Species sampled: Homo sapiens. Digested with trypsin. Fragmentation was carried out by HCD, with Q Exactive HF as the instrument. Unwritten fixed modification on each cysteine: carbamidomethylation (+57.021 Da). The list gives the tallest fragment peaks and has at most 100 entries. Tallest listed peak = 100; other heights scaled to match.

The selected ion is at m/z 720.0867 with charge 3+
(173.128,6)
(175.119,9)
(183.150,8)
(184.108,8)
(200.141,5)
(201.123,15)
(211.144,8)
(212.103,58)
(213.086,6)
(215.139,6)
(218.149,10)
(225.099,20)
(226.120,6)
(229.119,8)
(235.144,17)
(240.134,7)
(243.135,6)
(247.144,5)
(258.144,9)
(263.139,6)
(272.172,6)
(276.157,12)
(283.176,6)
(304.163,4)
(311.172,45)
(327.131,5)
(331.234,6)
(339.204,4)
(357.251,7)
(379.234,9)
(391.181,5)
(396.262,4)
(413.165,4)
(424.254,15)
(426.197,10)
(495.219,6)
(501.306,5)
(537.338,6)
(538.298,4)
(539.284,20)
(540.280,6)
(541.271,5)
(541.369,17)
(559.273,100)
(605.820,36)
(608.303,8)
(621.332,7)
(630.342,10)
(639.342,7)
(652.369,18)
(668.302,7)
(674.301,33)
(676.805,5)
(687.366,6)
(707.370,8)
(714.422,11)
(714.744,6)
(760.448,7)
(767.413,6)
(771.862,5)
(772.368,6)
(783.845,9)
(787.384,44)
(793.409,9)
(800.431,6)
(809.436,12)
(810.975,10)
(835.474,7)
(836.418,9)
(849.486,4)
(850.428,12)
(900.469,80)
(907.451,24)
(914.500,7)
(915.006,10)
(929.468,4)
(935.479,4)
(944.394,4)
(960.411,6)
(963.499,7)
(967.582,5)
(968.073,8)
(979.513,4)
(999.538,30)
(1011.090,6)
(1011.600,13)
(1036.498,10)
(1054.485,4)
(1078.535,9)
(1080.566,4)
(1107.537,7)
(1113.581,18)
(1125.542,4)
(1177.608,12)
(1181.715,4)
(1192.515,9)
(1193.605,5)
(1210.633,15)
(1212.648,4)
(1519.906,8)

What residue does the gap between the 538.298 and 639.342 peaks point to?
gap=101.044; residue=threonine (T); residue mass=101.048

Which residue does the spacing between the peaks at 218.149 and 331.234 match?
The residue mass of leucine or isoleucine (L/I) is 113.084, which matches the gap of 113.085.

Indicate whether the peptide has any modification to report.
No modification to report.

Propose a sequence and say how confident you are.
HSSLITPLQAVAQRDPIIAK
Match probability: 0.99

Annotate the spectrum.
[(200.141, "y2-H2O"), (201.123, "y2-NH3"), (218.149, "y2"), (225.099, "b2"), (311.172, "b6-H2O^2"), (331.234, "y3"), (538.298, "b5"), (541.369, "y5"), (621.332, "b6-H2O"), (639.342, "b6"), (760.448, "y14^2"), (800.431, "b15-H2O^2"), (809.436, "b15^2"), (810.975, "y15^2"), (849.486, "b8"), (914.500, "b17^2"), (915.006, "b17^2+i"), (967.582, "y18^2"), (1011.090, "y19^2"), (1011.600, "y9"), (1181.715, "y11"), (1519.906, "y14")]